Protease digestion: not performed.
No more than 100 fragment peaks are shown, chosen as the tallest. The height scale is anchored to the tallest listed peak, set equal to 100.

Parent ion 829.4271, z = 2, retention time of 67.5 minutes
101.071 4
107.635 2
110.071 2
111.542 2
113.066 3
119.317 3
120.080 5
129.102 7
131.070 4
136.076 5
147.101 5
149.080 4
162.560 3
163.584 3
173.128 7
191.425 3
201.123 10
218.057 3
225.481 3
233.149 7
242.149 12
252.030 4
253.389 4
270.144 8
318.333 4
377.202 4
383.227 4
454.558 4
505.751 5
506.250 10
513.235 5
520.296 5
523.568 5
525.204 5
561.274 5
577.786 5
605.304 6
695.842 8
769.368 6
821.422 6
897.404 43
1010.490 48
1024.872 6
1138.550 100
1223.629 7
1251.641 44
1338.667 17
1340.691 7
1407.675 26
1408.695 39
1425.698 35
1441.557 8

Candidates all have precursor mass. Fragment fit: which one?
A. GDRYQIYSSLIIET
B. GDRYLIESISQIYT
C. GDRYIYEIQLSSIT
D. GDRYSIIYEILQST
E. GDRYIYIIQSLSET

Best fit: C

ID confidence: firm
Marked peaks:
| m/z | ion |
|---|---|
| 233.149 | y2 |
| 520.296 | y5 |
| 605.304 | b5 |
| 897.404 | b7 |
| 1010.490 | b8 |
| 505.751 | b8++ |
| 1138.550 | b9 |
| 1251.641 | b10 |
| 1338.667 | b11 |
| 1425.698 | b12 |
| 1407.675 | b12-H2O |
| 173.128 | internal-LS-CO |
| 201.123 | internal-LS |
| 242.149 | internal-IQ |
| 101.071 | imm. Q |
| 136.076 | imm. Y |